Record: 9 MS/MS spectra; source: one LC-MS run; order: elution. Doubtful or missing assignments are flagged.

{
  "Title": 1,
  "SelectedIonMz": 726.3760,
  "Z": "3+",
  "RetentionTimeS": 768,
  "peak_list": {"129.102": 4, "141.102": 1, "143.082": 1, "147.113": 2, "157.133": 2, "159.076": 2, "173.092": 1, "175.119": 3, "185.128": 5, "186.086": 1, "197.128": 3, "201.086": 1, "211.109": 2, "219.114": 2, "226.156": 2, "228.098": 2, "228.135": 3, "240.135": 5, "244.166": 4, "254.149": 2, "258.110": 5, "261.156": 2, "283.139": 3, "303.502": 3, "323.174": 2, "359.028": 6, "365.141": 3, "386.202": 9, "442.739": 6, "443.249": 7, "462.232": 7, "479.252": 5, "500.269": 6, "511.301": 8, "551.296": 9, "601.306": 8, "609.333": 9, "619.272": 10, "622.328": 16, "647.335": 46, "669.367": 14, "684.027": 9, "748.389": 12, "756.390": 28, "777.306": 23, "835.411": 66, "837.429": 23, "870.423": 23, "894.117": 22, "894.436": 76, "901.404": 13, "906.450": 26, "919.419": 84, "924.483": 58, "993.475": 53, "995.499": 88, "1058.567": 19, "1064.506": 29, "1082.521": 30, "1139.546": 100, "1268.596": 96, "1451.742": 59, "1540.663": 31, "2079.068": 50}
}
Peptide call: EKQPVLAASTSASASTPAASSSK selected as M+1
How sure: fairly high, 90%
Matched intensity: 23%; Bond coverage: 9 of 22; From protein: Methyl-accepting transducer domain-containing protein (CHLRE_07g334900v5, A0A2K3DK43)
Fragment assignments:
129.102,y1-H2O
147.113,y1
240.135,b2-H2O
386.202,b3
479.252,y5
647.335,y7
748.389,y8
756.390,b16-H2O²⁺
835.411,y9
906.450,y10
993.475,y11
1064.506,y12

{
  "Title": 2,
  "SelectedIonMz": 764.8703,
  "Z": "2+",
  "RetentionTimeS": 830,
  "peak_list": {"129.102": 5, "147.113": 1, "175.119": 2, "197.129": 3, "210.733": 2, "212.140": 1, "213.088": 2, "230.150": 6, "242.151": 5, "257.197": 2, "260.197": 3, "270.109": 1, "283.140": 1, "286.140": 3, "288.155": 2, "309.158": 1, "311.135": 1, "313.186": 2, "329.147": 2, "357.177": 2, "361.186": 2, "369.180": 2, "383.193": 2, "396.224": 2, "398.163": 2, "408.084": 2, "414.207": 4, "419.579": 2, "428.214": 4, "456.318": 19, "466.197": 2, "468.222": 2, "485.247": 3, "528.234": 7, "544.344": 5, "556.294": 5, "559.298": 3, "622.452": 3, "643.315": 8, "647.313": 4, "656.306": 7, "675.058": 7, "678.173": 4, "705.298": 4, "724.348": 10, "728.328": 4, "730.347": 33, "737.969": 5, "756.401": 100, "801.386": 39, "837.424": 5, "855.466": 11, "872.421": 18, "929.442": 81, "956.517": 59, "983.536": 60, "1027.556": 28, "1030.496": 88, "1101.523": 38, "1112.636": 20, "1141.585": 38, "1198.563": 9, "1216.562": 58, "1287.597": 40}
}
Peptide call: AAVADATGAASSAAAD[-18.0106]AR
How sure: medium, 80%
Next best: another sequence or form - very low, 20%
Fragment assignments:
175.119,y1
242.151,b3
286.140,int VAD
311.135,int AAAD[-18.0106]
313.186,b4
357.177,int AVAD
414.207,y4
428.214,b5
468.222,y5-NH3
485.247,y5
643.315,y7
730.347,y8
801.386,y9
872.421,y10
929.442,y11
1030.496,y12
1101.523,y13
1216.562,y14
1287.597,y15

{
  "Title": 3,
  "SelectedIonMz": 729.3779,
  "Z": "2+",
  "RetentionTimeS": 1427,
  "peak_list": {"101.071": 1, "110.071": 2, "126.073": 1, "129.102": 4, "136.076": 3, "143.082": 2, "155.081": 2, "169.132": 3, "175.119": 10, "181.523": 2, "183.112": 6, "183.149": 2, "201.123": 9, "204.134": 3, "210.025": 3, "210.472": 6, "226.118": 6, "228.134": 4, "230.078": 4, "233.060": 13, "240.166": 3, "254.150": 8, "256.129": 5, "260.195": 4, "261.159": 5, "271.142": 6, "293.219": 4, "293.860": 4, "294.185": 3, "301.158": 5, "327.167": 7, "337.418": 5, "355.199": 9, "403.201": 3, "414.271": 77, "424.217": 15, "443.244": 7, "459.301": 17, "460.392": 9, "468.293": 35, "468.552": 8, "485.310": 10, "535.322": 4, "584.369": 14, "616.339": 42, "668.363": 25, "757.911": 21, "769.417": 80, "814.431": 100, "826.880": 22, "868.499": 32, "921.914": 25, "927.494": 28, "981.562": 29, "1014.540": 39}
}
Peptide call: AAADM[+15.9949]LVTAEPPVR selected as M+1
How sure: high, 99%
Matched intensity: 27%; Bond coverage: 7 of 13; From protein: RRM domain-containing protein (CHLRE_02g101950v5, A0A2K3E2C0)
Fragment assignments:
143.082,b2
175.119,y1
468.293,y4
668.363,y6
769.417,y7
868.499,y8
981.562,y9

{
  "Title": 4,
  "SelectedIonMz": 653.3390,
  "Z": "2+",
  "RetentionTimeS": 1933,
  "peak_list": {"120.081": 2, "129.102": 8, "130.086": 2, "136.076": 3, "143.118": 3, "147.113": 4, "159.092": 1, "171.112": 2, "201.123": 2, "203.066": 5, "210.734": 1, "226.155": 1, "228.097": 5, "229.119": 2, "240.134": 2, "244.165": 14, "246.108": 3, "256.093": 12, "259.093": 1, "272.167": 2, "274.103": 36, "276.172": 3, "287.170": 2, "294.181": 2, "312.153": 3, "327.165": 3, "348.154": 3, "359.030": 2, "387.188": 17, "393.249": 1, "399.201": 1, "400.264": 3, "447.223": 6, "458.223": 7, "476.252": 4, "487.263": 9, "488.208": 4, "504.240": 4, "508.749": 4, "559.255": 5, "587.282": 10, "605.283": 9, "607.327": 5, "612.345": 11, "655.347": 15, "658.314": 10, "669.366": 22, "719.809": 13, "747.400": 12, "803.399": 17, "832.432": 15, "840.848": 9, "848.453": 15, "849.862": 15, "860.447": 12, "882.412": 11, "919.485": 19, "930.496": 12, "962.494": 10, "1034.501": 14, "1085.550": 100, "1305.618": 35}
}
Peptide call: [+27.9949]-SSALATGPSYVPK
How sure: fairly high, 90%
Matched intensity: 29%; Bond coverage: 7 of 12
Fragment assignments:
129.102,y1-H2O
130.086,y1-NH3
136.076,immonium Y
147.113,y1
203.066,b2
226.155,y2-H2O
244.165,y2
246.108,a3
256.093,b3-H2O
274.103,b3
327.165,int ATGP
348.154,int PSY
387.188,b4
447.223,int PSYV
458.223,b5
747.400,y7
848.453,y8
919.485,y9

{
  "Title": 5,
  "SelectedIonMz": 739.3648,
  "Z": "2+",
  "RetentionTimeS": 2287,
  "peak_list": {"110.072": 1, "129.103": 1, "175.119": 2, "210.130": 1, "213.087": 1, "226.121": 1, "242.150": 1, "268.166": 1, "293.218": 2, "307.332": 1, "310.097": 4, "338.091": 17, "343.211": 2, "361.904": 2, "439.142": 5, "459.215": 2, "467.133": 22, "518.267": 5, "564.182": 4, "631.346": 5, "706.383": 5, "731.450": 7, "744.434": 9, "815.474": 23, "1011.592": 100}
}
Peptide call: C[+39.9949]GHEPVALLGGATGR
How sure: medium, 70%
Next best: another sequence or form - very low, 30%
Fragment assignments:
110.072,immonium H
175.119,y1
268.166,int PVA
310.097,a3
338.091,b3
439.142,a4
467.133,b4
518.267,y6
564.182,b5
631.346,y7
744.434,y8
815.474,y9
1011.592,y11

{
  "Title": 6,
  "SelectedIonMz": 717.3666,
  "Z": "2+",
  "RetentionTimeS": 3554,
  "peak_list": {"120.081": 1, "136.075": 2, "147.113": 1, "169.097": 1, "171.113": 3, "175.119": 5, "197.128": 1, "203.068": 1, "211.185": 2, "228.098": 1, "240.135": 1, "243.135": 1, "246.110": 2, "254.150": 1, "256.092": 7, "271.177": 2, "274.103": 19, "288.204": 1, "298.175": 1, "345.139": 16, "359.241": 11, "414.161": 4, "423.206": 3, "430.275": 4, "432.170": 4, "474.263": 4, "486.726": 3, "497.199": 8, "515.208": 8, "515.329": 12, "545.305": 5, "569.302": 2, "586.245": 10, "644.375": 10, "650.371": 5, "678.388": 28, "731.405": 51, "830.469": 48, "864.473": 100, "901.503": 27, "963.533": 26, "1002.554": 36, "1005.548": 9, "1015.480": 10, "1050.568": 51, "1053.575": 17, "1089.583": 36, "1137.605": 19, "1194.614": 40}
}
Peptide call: [+27.9949]-SSAASTAVSVADAIR
How sure: fairly high, 85%
Next best: another sequence or form - very low, 15%
Matched intensity: 47%; Bond coverage: 13 of 14; From protein: malate dehydrogenase (NADP(+)) (NADP-mdh, Q9FNS5)
Fragment assignments:
171.113,int AV
175.119,y1
203.068,b2
246.110,a3
256.092,b3-H2O
271.177,y2-NH3
274.103,b3
288.204,y2
345.139,b4
359.241,y3
414.161,b5-H2O
432.170,b5
474.263,y4
515.208,b6-H2O
545.305,y5
586.245,b7-H2O
644.375,y6
731.405,y7
830.469,y8
901.503,y9
1002.554,y10
1089.583,y11

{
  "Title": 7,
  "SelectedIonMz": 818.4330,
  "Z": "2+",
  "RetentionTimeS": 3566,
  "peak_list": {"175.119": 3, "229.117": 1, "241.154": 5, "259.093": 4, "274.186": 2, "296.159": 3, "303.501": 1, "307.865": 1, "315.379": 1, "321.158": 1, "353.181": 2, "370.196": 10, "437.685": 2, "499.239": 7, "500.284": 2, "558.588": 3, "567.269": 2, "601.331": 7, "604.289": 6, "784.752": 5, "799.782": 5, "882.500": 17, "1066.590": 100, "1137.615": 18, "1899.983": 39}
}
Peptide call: [+27.9949]-LVEEAPSPALTPEVR
How sure: fairly high, 85%
Next best: another sequence or form - very low, 15%
Matched intensity: 72%; Bond coverage: 9 of 14; From protein: Biotin carboxylase (CHLRE_08g359350v5, A0A2K3DGE7)
Fragment assignments:
175.119,y1
229.117,int VE
241.154,b2
259.093,int EE
274.186,y2
353.181,int APSP
370.196,b3
499.239,b4
500.284,y4
601.331,y5
882.500,y8
1066.590,y10
1137.615,y11

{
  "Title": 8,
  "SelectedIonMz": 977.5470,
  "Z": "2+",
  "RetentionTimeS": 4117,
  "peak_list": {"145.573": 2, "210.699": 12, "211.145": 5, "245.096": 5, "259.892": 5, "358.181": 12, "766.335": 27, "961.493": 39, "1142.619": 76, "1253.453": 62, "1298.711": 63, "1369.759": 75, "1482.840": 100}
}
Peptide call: LLPM[+15.9949]LAGVGSPGTIQEVVR selected as M+1
How sure: low, 60%
Next best: another sequence or form - low, 40%
Fragment assignments:
211.145,int LP
245.096,int PM[+15.9949]
358.181,int LPM[+15.9949]
1142.619,y11
1298.711,y13
1369.759,y14
1482.840,y15

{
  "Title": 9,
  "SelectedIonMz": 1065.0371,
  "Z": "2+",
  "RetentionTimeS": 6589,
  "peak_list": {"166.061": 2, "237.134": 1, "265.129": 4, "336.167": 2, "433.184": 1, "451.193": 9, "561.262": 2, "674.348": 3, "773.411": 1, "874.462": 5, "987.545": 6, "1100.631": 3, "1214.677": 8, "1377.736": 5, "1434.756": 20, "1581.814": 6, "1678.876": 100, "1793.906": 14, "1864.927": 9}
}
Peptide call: [+27.9949]-HVADPFGYNLLTVLGAEER
How sure: fairly high, 90%
Matched intensity: 100%; Bond coverage: 14 of 18; From protein: Chlorophyll a-b binding protein, chloroplastic (lhcb5, Q9FEK6)
Fragment assignments:
166.061,b1
237.134,a2
265.129,b2
336.167,b3
433.184,b4-H2O
451.193,b4
561.262,y5
674.348,y6
773.411,y7
874.462,y8
987.545,y9
1100.631,y10
1214.677,y11
1377.736,y12
1434.756,y13
1581.814,y14
1678.876,y15
1793.906,y16
1864.927,y17

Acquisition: The sample was obtained from Chlamydomonas reinhardtii. The study examines how UV-B exposure changes the proteome of the green alga Chlamydomonas reinhardtii, with attention to photoprotection and light-harvesting complex proteins. Cells were exposed to UV-B or kept under a UV-B-blocking filter, both under dim white light, for 16 h, in three biological replicates each. Enzyme: trypsin. The instrument used was Q Exactive HF.